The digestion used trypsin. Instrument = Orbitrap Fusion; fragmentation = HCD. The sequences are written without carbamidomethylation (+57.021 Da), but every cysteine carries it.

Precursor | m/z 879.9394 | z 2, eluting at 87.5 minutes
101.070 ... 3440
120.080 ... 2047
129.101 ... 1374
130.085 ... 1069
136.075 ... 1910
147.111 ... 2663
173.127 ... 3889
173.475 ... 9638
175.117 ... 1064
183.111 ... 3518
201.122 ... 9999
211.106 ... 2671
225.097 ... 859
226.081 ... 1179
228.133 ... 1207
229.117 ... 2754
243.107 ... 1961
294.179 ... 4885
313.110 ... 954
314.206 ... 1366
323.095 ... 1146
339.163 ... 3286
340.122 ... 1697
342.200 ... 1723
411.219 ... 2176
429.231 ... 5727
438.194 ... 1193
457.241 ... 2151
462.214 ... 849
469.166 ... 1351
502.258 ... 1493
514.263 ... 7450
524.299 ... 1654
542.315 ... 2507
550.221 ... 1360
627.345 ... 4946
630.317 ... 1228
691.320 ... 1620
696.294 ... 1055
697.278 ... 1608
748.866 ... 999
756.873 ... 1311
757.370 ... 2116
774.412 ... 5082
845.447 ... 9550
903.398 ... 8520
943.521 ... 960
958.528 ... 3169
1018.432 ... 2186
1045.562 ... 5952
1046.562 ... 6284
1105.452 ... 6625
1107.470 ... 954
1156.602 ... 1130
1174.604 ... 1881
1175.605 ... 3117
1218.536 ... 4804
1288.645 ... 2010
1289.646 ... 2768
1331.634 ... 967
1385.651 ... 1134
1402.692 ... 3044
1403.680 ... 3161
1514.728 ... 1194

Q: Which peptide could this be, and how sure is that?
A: EVQNNESIAFLGYFK
Assignment confidence: 0.99
Not ruled out: none close

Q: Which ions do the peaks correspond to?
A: 101.070: imm Q, 120.080: imm F, 129.101: y1-18, 130.085: y1-17, 136.075: imm Y, 147.111: y1, 201.122: a2, 211.106: b2-18, 228.133: internal VQ, 229.117: b2, 243.107: internal QN, 294.179: y2, 339.163: b3-18, 457.241: y3, 514.263: y4, 627.345: y5, 696.294: b6-18, 697.278: b6-17, 756.873: y13-18^2, 757.370: y13-17^2, 774.412: y6, 845.447: y7, 958.528: y8, 1045.562: y9, 1046.562: y9 M+1, 1156.602: y10-18, 1174.604: y10, 1288.645: y11, 1289.646: y11 M+1, 1385.651: y12-17, 1402.692: y12